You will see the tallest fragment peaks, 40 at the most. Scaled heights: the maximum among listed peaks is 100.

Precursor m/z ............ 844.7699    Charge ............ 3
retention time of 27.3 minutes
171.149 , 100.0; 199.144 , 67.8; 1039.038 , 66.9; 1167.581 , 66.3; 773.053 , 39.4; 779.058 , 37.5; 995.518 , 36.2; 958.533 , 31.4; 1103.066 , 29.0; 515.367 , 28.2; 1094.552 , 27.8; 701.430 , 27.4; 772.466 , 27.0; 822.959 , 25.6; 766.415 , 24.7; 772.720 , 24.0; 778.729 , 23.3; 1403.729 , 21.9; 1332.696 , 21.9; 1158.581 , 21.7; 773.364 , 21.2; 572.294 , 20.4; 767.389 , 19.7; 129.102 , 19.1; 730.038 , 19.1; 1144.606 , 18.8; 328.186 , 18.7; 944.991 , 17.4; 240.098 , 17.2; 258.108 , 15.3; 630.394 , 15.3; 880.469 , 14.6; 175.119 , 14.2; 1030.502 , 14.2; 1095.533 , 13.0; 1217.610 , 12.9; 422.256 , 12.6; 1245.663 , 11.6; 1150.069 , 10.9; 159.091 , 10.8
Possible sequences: {"VVEQSTEDIKASTWDAAADKVIR": "confident"}
Chemical formula: C109H178N30O39
Calculated monoisotopic mass: 2531.2867 Da
Error: +0.4 ppm
Backbone bonds with an ion: 19 of 22
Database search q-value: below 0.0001
Protein's organism: Akkermansia muciniphila
Stretches of unproven order: K20-I22
Peak assignments:
171.149 , 100.0 a2; 199.144 , 67.8 b2; 1039.038 , 66.9 y19(2+); 1167.581 , 66.3 y21(2+); 773.053 , 39.4 ?; 779.058 , 37.5 y21(3+) 13C; 995.518 , 36.2 y18(2+); 958.533 , 31.4 y9; 1103.066 , 29.0 y20(2+); 515.367 , 28.2 y4; 1094.552 , 27.8 y20-NH3(2+); 701.430 , 27.4 y6; 772.466 , 27.0 y7; 822.959 , 25.6 y15(2+); 766.415 , 24.7 y14(2+); 772.720 , 24.0 ?; 778.729 , 23.3 y21(3+); 1403.729 , 21.9 y13; 1332.696 , 21.9 y12; 1158.581 , 21.7 y21-H2O(2+); 773.364 , 21.2 b7; 572.294 , 20.4 ?; 767.389 , 19.7 ?; 129.102 , 19.1 ?; 730.038 , 19.1 ?; 1144.606 , 18.8 y10; 328.186 , 18.7 b3; 944.991 , 17.4 y17(2+); 240.098 , 17.2 int(EQ-H2O); 258.108 , 15.3 int(EQ); 630.394 , 15.3 y5; 880.469 , 14.6 y16(2+); 175.119 , 14.2 y1; 1030.502 , 14.2 ?; 1095.533 , 13.0 ?; 1217.610 , 12.9 ?; 422.256 , 12.6 y8(2+); 1245.663 , 11.6 y11; 1150.069 , 10.9 ?; 159.091 , 10.8 immonium W

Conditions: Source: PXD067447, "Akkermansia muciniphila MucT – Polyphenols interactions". Species: Akkermansia muciniphila ATCC BAA-835. The sample: strain: MucT (ATCC BAA-835); material: cells; medium: basal medium; treatment: vehicle control; time: 21 h. Digestion protease: trypsin. MS/MS on Orbitrap Exploris 480, fragmentation by HCD.